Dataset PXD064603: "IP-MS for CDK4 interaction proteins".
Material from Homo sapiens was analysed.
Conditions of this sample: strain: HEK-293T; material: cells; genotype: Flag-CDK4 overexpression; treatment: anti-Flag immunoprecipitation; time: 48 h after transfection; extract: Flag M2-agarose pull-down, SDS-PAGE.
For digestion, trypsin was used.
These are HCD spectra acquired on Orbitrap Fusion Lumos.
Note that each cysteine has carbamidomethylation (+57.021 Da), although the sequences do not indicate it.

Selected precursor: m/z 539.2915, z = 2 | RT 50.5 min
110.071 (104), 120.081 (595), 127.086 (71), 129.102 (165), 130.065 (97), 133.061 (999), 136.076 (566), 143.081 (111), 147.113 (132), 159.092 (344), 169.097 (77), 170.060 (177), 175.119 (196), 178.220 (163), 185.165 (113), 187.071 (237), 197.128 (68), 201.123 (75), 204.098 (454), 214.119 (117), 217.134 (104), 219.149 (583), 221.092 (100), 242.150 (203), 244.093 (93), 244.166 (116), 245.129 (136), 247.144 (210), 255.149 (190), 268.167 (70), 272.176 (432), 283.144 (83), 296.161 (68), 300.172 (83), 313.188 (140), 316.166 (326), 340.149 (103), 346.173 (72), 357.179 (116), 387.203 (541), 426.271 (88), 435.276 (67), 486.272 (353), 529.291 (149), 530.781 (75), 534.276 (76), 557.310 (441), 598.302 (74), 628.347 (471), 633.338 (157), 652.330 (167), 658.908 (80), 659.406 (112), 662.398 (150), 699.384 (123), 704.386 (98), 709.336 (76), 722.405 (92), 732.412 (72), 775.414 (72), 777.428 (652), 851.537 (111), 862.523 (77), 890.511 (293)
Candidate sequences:
  FVPFAAVAAAN 99%
Mods: none
Elemental formula: C52H76N12O13
Theoretical neutral mass: 1076.5655 Da
Share of listed intensity explained: 44%
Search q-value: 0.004
Observed mass: 1076.568 Da
Cleavage: one end was not made by the enzyme
Residues the ladder does not order: F1-V2, P3-A6
What each peak is: 120.081 = F immonium, 133.061 = y(1), 187.071 = y(2)-NH3, 204.098 = y(2), 214.119 = int AAA, 219.149 = a(2), 242.150 = int AAV, 247.144 = b(2), 313.188 = int AAVA, 316.166 = int PFA, 346.173 = y(4), 387.203 = int PFAA, 486.272 = int PFAAV, 530.781 = prec-NH3++, 557.310 = int PFAAVA, 633.338 = b(6), 732.412 = b(7)